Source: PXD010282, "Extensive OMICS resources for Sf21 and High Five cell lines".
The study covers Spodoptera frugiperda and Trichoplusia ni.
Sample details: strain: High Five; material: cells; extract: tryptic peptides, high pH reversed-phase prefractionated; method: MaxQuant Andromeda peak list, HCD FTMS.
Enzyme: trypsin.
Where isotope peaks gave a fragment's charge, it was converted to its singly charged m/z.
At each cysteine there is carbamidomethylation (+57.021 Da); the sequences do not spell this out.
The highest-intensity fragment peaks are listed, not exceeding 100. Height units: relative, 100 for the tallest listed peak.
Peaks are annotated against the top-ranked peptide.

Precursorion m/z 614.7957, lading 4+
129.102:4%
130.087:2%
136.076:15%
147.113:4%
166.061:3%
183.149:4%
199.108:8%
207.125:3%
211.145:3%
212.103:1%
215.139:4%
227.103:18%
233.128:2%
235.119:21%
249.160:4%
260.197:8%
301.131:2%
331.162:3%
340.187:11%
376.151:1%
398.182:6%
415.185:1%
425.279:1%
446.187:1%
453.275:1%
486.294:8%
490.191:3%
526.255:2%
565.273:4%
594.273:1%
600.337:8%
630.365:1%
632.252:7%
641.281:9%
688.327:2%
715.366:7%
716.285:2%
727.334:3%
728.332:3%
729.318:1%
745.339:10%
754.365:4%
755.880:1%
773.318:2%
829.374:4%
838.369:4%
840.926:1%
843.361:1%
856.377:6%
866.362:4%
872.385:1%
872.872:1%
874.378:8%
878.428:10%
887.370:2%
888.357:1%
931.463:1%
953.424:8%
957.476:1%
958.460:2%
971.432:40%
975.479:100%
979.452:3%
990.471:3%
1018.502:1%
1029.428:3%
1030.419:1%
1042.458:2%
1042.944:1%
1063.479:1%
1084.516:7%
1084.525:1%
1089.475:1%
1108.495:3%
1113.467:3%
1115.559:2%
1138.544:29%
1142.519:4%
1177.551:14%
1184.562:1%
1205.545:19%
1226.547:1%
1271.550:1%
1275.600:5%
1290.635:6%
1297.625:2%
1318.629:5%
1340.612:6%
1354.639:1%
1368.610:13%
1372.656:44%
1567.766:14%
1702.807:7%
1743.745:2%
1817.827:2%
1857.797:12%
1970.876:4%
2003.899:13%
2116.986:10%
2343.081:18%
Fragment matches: y1 +K = 147.11, y2 +L = 260.20, y4 +PE = 486.29, y5 +N = 600.34, y6 +D = 715.37, y7 +Y = 878.43, y8 +P = 975.48, y9 +Y = 1138.54, y10 +H = 1275.60, y11 +P = 1372.66, y14 +SKD = 1702.81, y15 +D = 1817.83, y17 +GE = 2003.90, y18 +I = 2116.99, y20 +PE = 2343.08, b2 +LP = 211.15, b3 +E = 340.19, b4 +I = 453.28, b7 +GED = 754.37, b10 +SKD = 1084.52, b12 +PH = 1318.63, b17 = 1970.88, y1-H2O = 129.10, y1-NH3 = 130.09, y8-H2O = 957.48, y8-NH3 = 958.46, y11-H2O = 1354.64, a2 = 183.15, a4 = 425.28, a12 = 1290.64, internal-PE-CO = 199.11, internal-PH-CO = 207.13, internal-NP = 212.10, internal-PE = 227.10, internal-PH = 235.12, internal-HY = 301.13, internal-DSK = 331.16, internal-PYD = 376.15, internal-PHY = 398.18, internal-IGED = 415.19, internal-DSKD = 446.19, internal-PYDN = 490.19, internal-PEIGE = 526.26, internal-PEIGED = 641.28, internal-PYDNPE = 716.29, Imm-Y = 136.08
Proposed sequence: LPEIGEDSKDPHYPYDNPELK
Probability: 99%
Modified residues: none
Elemental formula: C110H162N26O38
Precursor mass error: -0.3 ppm
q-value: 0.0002
Source protein: NADH dehydrogenase [ubiquinone] 1 beta subcomplex subunit 8, mitochondrial (LOC113492513, A0A7E5VBW7)
Protein's organism: Trichoplusia ni
Precursor neutral mass: 2455.154 Da